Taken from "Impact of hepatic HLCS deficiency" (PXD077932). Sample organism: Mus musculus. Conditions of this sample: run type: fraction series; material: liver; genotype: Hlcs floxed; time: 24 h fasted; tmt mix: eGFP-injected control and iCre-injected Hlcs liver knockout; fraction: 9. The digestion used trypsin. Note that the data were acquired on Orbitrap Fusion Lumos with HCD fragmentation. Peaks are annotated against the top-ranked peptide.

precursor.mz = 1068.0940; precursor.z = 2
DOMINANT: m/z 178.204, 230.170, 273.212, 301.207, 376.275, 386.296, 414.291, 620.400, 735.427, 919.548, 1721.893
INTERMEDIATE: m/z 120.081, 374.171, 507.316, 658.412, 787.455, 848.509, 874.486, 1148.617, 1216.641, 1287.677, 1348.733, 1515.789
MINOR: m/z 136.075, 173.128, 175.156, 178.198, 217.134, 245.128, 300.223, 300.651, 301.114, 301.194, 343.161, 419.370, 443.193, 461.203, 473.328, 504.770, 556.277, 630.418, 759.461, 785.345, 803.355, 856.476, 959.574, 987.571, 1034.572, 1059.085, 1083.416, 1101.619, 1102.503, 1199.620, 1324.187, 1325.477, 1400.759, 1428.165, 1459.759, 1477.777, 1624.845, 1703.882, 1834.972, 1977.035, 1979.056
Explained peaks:
ion	m/z
y1 +K(tmt)	376.275
y2 +M	507.316
y3 +L	620.400
y4 +D	735.427
y5 +I	848.509
y6 +A	919.548
y7 +D	1034.572
y8 +N	1148.617
y10 +SI	1348.733
y11 +E	1477.777
y12 +F	1624.845
y13 +P	1721.893
y14 +L	1834.972
b1 +(tmt)-A	301.207
b2 +L	414.291
b4 +PF	658.412
b5 +E	787.455
b6 +S	874.486
b7 +I	987.571
b8 +N	1101.619
b9 +D	1216.641
b10 +A	1287.677
b11 +I	1400.759
b12 +D	1515.789
y11-H2O	1459.759
y13-H2O	1703.882
b6-H2O	856.476
b9-NH3	1199.620
a1	273.212
a2	386.296
a4	630.418
a5	759.461
a7	959.574
precursor-H2O 2+	1059.085
internal PF-CO	217.134
internal PF	245.128
internal NDA	301.114
internal IND	343.161
internal PFE	374.171
internal PFES	461.203
immonium F	120.081
tag ion	230.170
Shortlist:
* (tmt)-ALPFESINDAIDLMK(tmt) [0.99]
Modified residues: a TMT 6/10/11-plex tag on the N-terminus and a TMT 6/10/11-plex tag on K15; Calculated monoisotopic mass: 2134.1750 Da; Matched intensity: 84%; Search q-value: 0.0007; Source protein: All-trans-retinol dehydrogenase [NAD(+)] ADH4 (Adh4, Q9QYY9); Location: 352-366